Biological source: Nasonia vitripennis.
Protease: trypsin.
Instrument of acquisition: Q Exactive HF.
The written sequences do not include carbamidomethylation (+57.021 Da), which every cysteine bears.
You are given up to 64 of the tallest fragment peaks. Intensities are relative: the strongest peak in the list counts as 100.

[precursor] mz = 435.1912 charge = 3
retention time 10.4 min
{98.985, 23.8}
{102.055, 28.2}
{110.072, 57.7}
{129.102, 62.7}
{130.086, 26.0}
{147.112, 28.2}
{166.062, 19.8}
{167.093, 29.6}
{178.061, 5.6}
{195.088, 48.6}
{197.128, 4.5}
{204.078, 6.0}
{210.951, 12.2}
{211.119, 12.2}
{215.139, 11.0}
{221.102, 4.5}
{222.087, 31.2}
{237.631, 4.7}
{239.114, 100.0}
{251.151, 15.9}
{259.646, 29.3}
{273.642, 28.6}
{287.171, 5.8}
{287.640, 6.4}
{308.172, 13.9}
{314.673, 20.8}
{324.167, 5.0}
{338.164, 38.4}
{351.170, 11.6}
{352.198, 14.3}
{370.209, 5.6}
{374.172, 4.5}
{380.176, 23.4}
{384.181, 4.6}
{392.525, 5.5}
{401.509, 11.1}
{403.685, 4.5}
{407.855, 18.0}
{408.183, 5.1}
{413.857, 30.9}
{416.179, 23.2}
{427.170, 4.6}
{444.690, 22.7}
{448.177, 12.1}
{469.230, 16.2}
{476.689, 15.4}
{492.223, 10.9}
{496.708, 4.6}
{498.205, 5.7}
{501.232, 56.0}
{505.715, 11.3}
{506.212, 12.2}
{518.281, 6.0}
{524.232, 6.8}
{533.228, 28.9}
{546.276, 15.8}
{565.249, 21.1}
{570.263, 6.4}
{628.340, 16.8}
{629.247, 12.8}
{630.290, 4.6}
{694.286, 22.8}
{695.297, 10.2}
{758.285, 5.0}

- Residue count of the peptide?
  A total of 11 residues.

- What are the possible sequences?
  THLGHEMM[Oxidation]GM[Oxidation]K
Confidence in the match: near certain

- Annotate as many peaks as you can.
  102.06: imm. E, 110.07: imm. H, 129.10: y1-H2O, 130.09: y1-NH3, 147.11: y1, 211.12: a2, 221.10: b2-H2O, 239.11: b2, 273.64: b5++, 287.17: y3-CH4SO, 308.17: HLG internal, 338.16: b6++, 351.17: y3, 352.20: b3, 401.51: y10+++, 403.69: b7++, 413.86: precursor-CH4SO+++, 416.18: y7-CH4SO++, 444.69: y8-CH4SO++, 448.18: y7++, 476.69: y8++, 496.71: b9-H2O++, 498.21: y4, 501.23: y9-CH4SO++, 505.72: b9++, 518.28: a5, 524.23: y9-H2O++, 533.23: y9++, 546.28: b5, 565.25: y5-CH4SO, 629.25: y5, 694.29: y6-CH4SO, 758.29: y6